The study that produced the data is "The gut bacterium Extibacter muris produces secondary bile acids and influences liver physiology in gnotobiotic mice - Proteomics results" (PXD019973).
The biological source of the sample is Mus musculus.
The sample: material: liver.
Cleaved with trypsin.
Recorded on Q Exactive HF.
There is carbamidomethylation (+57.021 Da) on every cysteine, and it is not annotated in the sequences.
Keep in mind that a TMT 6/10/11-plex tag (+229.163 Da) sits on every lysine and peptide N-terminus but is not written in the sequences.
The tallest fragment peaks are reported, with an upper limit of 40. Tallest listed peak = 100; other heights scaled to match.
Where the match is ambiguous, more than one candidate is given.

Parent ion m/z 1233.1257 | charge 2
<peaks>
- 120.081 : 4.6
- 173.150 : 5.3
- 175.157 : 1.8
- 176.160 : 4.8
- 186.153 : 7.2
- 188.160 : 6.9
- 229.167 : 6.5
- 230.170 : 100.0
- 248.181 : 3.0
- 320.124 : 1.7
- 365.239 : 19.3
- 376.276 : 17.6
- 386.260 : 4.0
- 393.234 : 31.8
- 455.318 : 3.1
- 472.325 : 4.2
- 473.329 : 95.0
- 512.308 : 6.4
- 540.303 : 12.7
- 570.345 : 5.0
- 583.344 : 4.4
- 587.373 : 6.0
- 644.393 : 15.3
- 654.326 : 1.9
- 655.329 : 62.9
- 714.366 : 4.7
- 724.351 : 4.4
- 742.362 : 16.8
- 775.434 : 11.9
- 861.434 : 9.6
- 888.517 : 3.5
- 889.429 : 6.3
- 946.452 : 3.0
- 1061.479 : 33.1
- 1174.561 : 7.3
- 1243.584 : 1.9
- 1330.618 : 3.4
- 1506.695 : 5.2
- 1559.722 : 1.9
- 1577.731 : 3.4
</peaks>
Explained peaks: {"y1": 376.276, "y2": 473.329, "y3": 587.373, "y4": 644.393, "y5": 775.434, "y6": 888.517, "b1": 393.234, "b2": 540.303, "b3": 655.329, "b4": 742.362, "b5": 889.429, "b6": 946.452, "b7": 1061.479, "b8": 1174.561, "b12": 1506.695, "b13": 1577.731, "y2-H2O": 455.318, "y3-NH3": 570.345, "b4-H2O": 724.351, "b9-H2O": 1243.584, "b10-H2O": 1330.618, "b13-H2O": 1559.722, "a1": 365.239, "a2": 512.308, "a4": 714.366, "a5": 861.434, "FGD internal": 320.124, "F immonium": 120.081, "whole tag": 230.170}
Best hit: YFDSFGDLSSASAIMGNPK
Assignment confidence: almost certain, 99%
Next best: none
PTMs: only the fixed ones
Calculated mass: 2464.2350 Da
Mass error: +0.7 ppm
Intensity explained: 91%
Backbone bonds with an ion: 15 of 18
Observed mass: 2464.237 Da
Stretches of unproven order: S9-S12